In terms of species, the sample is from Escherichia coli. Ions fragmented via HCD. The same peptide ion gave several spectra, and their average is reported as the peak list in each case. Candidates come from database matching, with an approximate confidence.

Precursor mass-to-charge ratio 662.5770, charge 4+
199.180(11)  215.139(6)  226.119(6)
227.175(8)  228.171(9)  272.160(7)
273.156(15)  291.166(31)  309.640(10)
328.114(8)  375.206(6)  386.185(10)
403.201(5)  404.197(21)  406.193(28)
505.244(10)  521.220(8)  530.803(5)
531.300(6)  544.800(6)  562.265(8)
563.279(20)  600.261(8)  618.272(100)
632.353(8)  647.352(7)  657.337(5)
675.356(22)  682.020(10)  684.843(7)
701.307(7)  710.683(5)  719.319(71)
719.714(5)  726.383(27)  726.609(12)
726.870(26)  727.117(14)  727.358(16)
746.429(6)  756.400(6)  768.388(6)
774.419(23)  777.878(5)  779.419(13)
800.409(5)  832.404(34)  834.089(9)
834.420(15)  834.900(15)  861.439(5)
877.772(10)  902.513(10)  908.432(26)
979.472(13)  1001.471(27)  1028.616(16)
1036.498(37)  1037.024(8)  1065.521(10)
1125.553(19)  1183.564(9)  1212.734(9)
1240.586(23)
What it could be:
1. M(+15.99)TGIVKWFNADKGFGFITPDDGSK (medium)
2. M(+15.99)TGLVKWFNADKGFGFITPDDGSK (very low)
Leucine and isoleucine cannot be told apart here.
Fragment ions under the best match:
int(IT): 215.14
int(VK): 228.17
int(TGI): 272.16
y3-H2O: 273.16
y3: 291.17
y6++: 309.64
int(PDD): 328.11
y4: 406.19
y5: 521.22
y6-H2O: 600.26
y6: 618.27
y13++: 684.84
y7-H2O: 701.31
y19+++: 710.68
y7: 719.32
y15++: 777.88
y22+++: 800.41
y8: 832.40
y23+++: 834.09
y23+++ iso1: 834.42
y18++: 1001.47
y10: 1036.50
y19++: 1065.52
y11: 1183.56
y12: 1240.59